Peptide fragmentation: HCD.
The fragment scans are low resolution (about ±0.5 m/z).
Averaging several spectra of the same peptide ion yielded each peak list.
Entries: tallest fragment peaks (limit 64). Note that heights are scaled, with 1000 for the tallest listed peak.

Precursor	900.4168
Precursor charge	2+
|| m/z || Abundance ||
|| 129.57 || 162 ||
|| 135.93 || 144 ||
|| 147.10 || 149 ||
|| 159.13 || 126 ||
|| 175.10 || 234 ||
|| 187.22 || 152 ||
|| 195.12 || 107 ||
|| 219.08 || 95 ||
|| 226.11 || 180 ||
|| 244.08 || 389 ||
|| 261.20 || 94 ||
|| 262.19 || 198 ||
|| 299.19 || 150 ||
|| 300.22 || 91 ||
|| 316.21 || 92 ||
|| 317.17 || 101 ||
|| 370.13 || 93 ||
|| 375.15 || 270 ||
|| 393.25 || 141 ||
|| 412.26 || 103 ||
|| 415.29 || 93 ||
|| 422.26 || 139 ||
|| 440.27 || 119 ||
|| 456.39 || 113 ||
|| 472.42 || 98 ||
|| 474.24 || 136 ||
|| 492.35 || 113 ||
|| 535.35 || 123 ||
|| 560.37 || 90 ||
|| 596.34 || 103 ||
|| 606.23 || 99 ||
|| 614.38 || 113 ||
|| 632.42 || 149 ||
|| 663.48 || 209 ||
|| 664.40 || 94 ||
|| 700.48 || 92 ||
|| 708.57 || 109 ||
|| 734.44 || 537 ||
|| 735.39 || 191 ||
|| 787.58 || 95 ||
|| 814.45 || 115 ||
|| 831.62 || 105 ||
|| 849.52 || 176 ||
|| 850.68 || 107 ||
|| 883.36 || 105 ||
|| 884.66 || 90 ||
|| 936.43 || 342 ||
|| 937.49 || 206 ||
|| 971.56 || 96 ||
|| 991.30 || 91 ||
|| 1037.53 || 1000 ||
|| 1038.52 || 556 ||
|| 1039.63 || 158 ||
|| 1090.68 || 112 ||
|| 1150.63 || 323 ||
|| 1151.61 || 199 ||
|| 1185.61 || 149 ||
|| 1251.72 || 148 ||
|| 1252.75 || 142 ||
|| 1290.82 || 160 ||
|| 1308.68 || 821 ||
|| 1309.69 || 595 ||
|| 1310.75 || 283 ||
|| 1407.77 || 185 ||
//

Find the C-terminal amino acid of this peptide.
The residue is arginine (R).

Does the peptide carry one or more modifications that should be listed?
Yes, the following: carbamidomethylation on C17.

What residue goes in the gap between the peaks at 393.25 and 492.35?
Between the peaks lies a gap of 99.10, matching valine (V), for which the residue mass is 99.07.

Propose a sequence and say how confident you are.
SSSMVGTITSDAGALSC(+57.02)R
Est. probability: 0.99

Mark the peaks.
147.10	a2
175.10	b2 or y1
244.08	b3-H2O
262.19	b3
317.17	y2-H2O
375.15	b4-H2O
393.25	b4
422.26	y3
474.24	b5-H2O
492.35	b5
535.35	y4
606.23	y5
632.42	b7-H2O
663.48	y6
664.40	y6 isotope
734.44	y7
735.39	y7 isotope
849.52	y8
850.68	y8 isotope
936.43	y9
937.49	y9 isotope
1037.53	y10
1038.52	y10 isotope
1150.63	y11
1151.61	y11 isotope
1251.72	y12
1252.75	y12 isotope
1308.68	y13
1309.69	y13 isotope
1407.77	y14

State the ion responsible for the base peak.
m/z 1037.53 corresponds to y10, i.e. the last 10 residues (TSDAGALSCR), charge 1+.

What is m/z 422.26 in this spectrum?
m/z 422.26 is assigned as y3, that is, the last 3 residues (SCR), charge 1+.

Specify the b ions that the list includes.
b3, b4 and b5.